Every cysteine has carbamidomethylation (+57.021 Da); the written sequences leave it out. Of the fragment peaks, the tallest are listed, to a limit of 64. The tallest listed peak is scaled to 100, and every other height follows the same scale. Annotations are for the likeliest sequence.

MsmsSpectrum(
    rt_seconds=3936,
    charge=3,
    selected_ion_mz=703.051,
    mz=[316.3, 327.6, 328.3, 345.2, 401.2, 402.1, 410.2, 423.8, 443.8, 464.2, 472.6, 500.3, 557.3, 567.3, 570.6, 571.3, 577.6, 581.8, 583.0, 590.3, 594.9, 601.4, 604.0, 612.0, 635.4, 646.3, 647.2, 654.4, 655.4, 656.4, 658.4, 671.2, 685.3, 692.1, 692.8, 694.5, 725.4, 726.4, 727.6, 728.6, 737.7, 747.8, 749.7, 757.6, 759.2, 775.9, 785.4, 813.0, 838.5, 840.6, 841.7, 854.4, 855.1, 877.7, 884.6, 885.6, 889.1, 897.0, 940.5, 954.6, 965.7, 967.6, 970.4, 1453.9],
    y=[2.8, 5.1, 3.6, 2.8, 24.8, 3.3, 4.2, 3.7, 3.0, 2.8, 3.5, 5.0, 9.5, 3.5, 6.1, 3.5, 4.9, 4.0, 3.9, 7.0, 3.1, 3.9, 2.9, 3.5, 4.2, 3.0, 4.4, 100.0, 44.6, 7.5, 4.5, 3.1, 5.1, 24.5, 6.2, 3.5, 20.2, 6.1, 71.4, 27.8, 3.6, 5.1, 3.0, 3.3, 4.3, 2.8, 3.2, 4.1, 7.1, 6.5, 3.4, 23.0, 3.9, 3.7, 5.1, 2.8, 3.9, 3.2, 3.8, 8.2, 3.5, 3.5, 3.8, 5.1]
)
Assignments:
654.4 y6
727.6 b12++
655.4 y6 M+1
401.2 y3
692.1 b11++
854.4 b15++
725.4 y7
557.3 y5
954.6 b8
726.4 y7 M+1
1453.9 b12
500.3 y4
635.4 b10++
967.6 y9
402.1 y3 M+1
Putative IDs:
#1 LRPDLYPVWELAPGVPER, 99%
PTMs: none; Calculated monoisotopic mass: 2106.1262 Da; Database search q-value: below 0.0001; Species: Cutibacterium granulosum; Neutral mass: 2106.131 Da; Stretches of unproven order: L1-V8, P16-R18

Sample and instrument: The sample was taken from Cutibacterium granulosum DSM 20700. Digestion enzyme: trypsin. MS2 spectra: CID, acquired on Orbitrap Fusion Lumos. Fragment tolerance: 0.5 m/z.